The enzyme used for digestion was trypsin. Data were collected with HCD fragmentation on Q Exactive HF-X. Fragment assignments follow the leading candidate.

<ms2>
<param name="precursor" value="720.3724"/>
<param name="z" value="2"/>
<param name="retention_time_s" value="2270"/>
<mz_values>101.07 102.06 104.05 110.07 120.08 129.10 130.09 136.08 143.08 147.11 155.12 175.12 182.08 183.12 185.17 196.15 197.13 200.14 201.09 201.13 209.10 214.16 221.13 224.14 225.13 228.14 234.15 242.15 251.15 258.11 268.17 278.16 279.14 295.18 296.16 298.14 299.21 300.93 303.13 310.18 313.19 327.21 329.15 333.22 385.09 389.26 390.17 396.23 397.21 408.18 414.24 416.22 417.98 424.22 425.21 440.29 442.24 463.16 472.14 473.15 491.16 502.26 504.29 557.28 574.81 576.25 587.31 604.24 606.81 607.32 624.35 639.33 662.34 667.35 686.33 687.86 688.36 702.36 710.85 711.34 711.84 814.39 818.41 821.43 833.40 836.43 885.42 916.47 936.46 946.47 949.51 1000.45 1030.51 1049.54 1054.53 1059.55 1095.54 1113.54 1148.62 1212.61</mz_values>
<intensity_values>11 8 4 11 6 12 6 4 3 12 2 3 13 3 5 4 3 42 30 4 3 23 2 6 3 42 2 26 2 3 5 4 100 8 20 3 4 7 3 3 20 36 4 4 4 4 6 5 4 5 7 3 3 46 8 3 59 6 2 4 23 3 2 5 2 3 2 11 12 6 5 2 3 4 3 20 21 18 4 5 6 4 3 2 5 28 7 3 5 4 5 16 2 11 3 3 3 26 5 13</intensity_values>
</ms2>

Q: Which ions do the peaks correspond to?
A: 104.05 [imm M] | 129.10 [y1-H2O] | 130.09 [y1-NH3] | 136.08 [imm Y] | 147.11 [y1] | 200.14 [a2] | 228.14 [b2] | 299.21 [a3] | 310.18 [b3-NH3] | 327.21 [b3] | 389.26 [y3] | 440.29 [b4] | 504.29 [y4] | 557.28 [y9++] | 574.81 [y10-CH4SO++] | 606.81 [y10++] | 667.35 [y5] | 814.39 [y6] | 821.43 [y7-CH4SO] | 885.42 [y7] | 936.46 [b8] | 1000.45 [y8] | 1049.54 [y9-CH4SO] | 1113.54 [y9] | 1212.61 [y10]

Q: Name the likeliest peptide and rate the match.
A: {"NLVLDAM(ox)YDNKK": "99%"}

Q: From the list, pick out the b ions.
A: b2, b3, b4 and b8.